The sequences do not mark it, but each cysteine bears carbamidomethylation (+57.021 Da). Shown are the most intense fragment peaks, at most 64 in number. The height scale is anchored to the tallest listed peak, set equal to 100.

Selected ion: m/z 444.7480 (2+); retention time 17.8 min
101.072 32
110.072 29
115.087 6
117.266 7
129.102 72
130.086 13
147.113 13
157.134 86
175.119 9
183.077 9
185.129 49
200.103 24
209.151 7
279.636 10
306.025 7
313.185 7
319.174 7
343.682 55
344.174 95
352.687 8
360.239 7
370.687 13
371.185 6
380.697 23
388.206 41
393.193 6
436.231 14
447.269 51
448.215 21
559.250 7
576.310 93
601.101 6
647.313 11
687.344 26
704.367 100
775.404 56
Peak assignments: y1 +K at 147.113; y3 +GR at 360.239; y4 +S at 447.269; y5 +E at 576.310; y6 +Q at 704.367; y6^2 at 352.687; y7 +A at 775.404; y7^2 at 388.206; b2 +LA at 185.129; b3 +Q at 313.185; y1-H2O at 129.102; y1-NH3 at 130.086; y6-NH3 at 687.344; y6-H2O^2 at 343.682; y6-NH3^2 at 344.174; a2 at 157.134; prec-NH3^2 at 436.231; AQ internal at 200.103; immonium Q at 101.072
Ranking: {"LAQESGRK": 0.99}
PTMs: none
Molecular formula: C36H65N13O13
Precursor mass error: -1.2 ppm
Cleavages seen: 6 of 7
From protein: Isocitrate dehydrogenase [NAD] subunit gamma, mitochondrial (IDH3G, P51553)
Species: Homo sapiens
Measured neutral mass: 887.481 Da

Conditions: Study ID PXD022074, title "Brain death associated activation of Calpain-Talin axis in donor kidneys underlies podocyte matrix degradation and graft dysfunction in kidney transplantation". The sample was obtained from Homo sapiens. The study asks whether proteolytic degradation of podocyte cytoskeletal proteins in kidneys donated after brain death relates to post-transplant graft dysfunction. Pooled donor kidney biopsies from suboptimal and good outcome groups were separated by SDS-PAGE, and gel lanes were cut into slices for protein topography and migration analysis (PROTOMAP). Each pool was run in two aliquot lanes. The sample: run type: fraction series; material: kidney cortex biopsy, pooled; fraction: gel slice 16. The digesting enzyme was trypsin. MS/MS acquired on Q Exactive HF.